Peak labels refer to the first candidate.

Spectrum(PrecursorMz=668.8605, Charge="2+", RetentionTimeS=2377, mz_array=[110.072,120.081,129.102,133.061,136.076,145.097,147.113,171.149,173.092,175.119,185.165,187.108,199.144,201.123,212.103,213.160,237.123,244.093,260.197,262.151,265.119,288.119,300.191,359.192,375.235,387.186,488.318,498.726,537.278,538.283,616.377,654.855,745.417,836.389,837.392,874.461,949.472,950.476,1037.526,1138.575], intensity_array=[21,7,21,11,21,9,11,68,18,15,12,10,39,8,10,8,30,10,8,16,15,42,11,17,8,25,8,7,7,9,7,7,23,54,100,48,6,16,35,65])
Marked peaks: y1 = 175.119; y2 = 262.151; y3 = 375.235; y4 = 488.318; y5 = 616.377; y6 = 745.417; y7 = 874.461; y8 = 1037.526; y9 = 1138.575; b2 = 199.144; b3 = 300.191; a2 = 171.149; int VT = 201.123; int TY-CO = 237.123; int TY = 265.119; Imm-Y = 136.076
Proposed sequence: VVTYEEQILSR 99%
PTMs: none | Mass error: +2.3 ppm | Backbone bonds with an ion: 9 of 10 | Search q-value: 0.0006 | Organism: Mycobacterium tuberculosis | Measured neutral mass: 1335.706 Da | Order not shown by the fragments: none

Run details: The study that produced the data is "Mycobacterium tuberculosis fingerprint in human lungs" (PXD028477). The study's record names Homo sapiens and Mycobacterium tuberculosis H37Rv. Recorded for this sample: material: exhaled breath condensate; extract: total protein, trypsin digest. Digestion protease: trypsin. Spectra were acquired on Q Exactive HF-X.